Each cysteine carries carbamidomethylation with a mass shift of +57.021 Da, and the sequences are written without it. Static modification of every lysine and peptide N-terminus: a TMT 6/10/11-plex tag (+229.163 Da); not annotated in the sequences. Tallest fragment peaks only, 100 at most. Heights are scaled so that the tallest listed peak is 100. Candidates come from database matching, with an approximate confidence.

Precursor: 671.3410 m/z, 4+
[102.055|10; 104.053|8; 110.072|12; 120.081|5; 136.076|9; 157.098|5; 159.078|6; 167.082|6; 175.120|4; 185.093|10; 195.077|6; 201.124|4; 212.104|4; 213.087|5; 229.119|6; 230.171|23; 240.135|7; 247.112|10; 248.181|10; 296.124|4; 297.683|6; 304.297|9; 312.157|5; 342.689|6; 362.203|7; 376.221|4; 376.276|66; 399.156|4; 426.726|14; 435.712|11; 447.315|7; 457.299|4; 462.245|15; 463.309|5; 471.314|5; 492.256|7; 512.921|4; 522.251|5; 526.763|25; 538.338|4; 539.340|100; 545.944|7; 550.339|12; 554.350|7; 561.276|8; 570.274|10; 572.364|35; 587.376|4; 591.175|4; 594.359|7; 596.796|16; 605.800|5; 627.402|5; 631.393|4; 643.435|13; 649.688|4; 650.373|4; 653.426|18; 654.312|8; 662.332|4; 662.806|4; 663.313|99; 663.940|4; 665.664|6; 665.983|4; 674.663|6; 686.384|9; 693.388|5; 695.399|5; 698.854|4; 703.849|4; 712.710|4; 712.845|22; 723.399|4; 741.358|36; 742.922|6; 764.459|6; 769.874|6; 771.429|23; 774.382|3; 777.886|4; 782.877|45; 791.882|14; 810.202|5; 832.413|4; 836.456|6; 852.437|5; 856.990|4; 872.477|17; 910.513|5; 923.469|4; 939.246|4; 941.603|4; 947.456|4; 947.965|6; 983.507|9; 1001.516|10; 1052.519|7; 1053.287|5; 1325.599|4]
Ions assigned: 102.055 immonium E; 104.053 immonium M; 110.072 immonium H; 136.076 immonium Y; 157.098 int(VG); 159.078 int(SA); 201.124 int(TV); 229.119 int(VE); 230.171 cleaved tag; 297.683 b4²⁺; 362.203 b5²⁺; 376.276 y1; 426.726 b6²⁺; 457.299 b3; 462.245 b7²⁺; 492.256 y6-H2O²⁺; 526.763 b8²⁺; 539.340 y2; 561.276 b9-H2O²⁺; 570.274 b9²⁺; 594.359 b4; 596.796 b10-H2O²⁺; 605.800 b10²⁺; 654.312 b11-H2O²⁺; 663.313 b11²⁺; 703.849 b12-H2O²⁺; 712.845 b12²⁺; 723.399 b5; 741.358 b13²⁺; 771.429 y4; 782.877 b14-H2O²⁺; 791.882 b14²⁺; 832.413 b15-H2O²⁺; 852.437 b6; 872.477 y5; 923.469 b7; 947.456 b17-H2O²⁺; 947.965 b17-H2O²⁺ isotope; 983.507 y6-H2O; 1001.516 y6; 1052.519 b8; 1325.599 b11
Suggested sequence: GLGHEEAESADVGTVETTMYK (secure)
Theoretical neutral mass: 2681.3260 Da
Precursor error: +3.3 ppm
Intensity explained: 65%
Cleavages seen: 17 of 20
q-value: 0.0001
Source protein: Interferon gamma inducible protein, isoform CRA_a (Ifi47, A6HDU9)
Protein positions: 108-128
Precursor neutral mass: 2681.335 Da

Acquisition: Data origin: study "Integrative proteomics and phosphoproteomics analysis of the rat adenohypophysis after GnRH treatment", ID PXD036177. The specimen is from Rattus norvegicus. Sample conditions: material: adenohypophysis; multiplexed conditions: negative control and GnRH (gonadorelin) treated. Digest: trypsin. Fragmentation was carried out by HCD, with Q Exactive HF as the instrument.